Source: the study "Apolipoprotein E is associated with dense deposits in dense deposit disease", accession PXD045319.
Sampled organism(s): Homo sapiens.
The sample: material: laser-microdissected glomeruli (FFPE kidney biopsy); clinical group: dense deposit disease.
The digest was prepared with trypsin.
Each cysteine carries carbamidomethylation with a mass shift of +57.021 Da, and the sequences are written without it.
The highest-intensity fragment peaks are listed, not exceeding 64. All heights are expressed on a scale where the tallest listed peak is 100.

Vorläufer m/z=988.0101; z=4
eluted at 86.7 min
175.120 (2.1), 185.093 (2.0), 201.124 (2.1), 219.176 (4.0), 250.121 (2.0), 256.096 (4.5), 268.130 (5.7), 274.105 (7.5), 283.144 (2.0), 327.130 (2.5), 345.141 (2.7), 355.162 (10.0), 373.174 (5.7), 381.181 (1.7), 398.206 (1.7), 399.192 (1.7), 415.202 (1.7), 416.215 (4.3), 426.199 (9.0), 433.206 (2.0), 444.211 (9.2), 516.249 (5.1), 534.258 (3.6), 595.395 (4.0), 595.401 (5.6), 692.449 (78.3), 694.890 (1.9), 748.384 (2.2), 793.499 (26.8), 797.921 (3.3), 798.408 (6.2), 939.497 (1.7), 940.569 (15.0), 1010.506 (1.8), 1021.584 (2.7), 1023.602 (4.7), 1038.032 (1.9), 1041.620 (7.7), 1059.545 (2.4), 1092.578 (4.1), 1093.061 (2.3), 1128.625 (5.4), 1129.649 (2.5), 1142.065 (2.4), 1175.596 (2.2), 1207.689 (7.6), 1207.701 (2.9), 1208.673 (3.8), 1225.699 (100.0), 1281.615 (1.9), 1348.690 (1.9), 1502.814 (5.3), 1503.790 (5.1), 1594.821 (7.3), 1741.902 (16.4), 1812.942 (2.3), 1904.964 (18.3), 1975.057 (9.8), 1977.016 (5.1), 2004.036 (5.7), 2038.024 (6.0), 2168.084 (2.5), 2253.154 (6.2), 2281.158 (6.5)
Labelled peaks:
- y1 +R, 175.120
- y5, 595.395
- y6 +P, 692.449
- y7 +T, 793.499
- y8 +F, 940.569
- y9 +T, 1041.620
- y11 +PS, 1225.699
- y12++ +Y, 694.890
- y14 +GG, 1502.814
- b3 +GDT, 274.105
- b4 +V, 373.174
- b5 +A, 444.211
- b20, 2038.024
- b21++ +F, 1093.061
- y9-H2O, 1023.602
- y11-H2O, 1207.689
- y11-NH3, 1208.673
- b3-H2O, 256.096
- b4-H2O, 355.162
- b5-H2O, 426.199
- b20-H2O++, 1010.506
- b21-NH3, 2168.084
- a5, 416.215
- internal-PS, 185.093
- internal-TV, 201.124
- internal-PSTFT, 534.258
ID: GDTVAPGAEGLLNLRPDDFVFYVGGYPSTFTPPPLLR
How sure: 0.90
Elemental formula: C184H274N44O53 | Theoretical neutral mass: 3948.0098 Da | From protein: Laminin subunit alpha-5 (LAMA5, O15230) | Residues: 2856-2892 | Species: Homo sapiens | Residues whose order the peaks leave open: G1-T3, P6-V20, Y22-V23, P27-S28, P33-L36